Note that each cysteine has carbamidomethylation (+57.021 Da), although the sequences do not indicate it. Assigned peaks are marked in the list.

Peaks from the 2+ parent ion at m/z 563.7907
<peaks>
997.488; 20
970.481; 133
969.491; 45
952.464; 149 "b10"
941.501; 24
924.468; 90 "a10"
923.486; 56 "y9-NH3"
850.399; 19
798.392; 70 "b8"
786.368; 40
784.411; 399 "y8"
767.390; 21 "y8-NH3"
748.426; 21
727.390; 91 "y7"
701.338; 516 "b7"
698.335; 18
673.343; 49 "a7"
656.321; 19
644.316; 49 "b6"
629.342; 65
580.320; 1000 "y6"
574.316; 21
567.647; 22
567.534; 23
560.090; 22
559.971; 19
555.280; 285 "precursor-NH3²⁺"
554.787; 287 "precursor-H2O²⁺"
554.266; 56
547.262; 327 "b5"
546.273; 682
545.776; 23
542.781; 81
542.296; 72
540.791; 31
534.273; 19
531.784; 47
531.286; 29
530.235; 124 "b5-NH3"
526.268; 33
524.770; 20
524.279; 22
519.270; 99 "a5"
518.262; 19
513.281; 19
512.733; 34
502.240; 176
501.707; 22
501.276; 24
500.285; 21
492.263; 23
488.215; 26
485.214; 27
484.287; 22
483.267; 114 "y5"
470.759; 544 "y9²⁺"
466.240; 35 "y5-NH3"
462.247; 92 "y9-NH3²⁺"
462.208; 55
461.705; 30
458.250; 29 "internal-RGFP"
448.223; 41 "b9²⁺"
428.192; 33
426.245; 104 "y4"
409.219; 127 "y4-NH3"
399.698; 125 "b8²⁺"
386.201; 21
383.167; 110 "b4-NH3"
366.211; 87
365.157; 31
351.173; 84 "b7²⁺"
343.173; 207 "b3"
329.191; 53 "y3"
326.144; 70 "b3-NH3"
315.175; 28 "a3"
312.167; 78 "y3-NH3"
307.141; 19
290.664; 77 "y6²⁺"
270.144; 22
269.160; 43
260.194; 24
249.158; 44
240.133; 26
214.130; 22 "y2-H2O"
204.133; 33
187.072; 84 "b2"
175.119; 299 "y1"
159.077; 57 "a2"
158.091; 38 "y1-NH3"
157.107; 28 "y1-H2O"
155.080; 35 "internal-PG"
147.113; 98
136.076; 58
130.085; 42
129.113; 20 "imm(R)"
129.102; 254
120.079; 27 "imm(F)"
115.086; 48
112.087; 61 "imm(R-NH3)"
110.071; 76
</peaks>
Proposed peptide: GERGFPGPPGR
P(correct): 99%
Close rivals: -
Mods: none
Chemical formula: C49H75N17O14
Calculated mass: 1125.5679 Da
Mass error: -1.0 ppm
Intensity explained: 67%
Neutral mass: 1125.567 Da

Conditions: The fragments were produced by HCD. These are synthetic peptides, not a digest.